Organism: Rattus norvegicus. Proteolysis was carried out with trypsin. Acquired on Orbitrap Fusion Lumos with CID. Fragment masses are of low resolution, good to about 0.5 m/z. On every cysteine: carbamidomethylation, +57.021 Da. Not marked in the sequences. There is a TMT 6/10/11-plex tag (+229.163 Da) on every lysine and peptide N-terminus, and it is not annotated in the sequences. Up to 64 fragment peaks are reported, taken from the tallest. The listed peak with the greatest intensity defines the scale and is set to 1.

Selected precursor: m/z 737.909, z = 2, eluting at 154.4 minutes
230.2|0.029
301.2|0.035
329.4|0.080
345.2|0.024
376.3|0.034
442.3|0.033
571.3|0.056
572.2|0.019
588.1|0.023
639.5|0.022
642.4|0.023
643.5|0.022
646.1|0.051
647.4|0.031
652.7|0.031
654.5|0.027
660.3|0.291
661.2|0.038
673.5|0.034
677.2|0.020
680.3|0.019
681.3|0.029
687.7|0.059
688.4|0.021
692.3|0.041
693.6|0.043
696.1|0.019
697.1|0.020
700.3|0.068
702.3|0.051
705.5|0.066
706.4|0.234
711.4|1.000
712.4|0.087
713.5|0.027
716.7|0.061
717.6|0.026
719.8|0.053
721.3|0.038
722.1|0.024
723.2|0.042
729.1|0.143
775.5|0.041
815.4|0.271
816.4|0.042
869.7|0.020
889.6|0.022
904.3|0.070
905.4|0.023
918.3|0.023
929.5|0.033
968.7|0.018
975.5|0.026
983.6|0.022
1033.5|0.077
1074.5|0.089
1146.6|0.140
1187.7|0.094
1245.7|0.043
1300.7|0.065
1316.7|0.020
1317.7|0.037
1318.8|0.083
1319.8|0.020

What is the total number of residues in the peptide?
The peptide has 10 residues.

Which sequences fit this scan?
VLEEDCVILR (high, 99%)

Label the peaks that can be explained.
660.3: y5; 775.5: y6; 1033.5: y8; 1146.6: y9; 329.4: b1; 442.3: b2; 571.3: b3; 700.3: b4; 815.4: b5; 975.5: b6; 1074.5: b7; 1187.7: b8; 1300.7: b9; 642.4: y5-H2O; 301.2: a1; 729.1: prec-H2O^2; 572.2: b3 13C; 661.2: y5 13C; 816.4: b5 13C

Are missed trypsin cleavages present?
Zero missed sites.

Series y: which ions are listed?
y5, y6, y8 and y9.

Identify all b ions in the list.
b1, b2, b3, b4, b5, b6, b7, b8 and b9.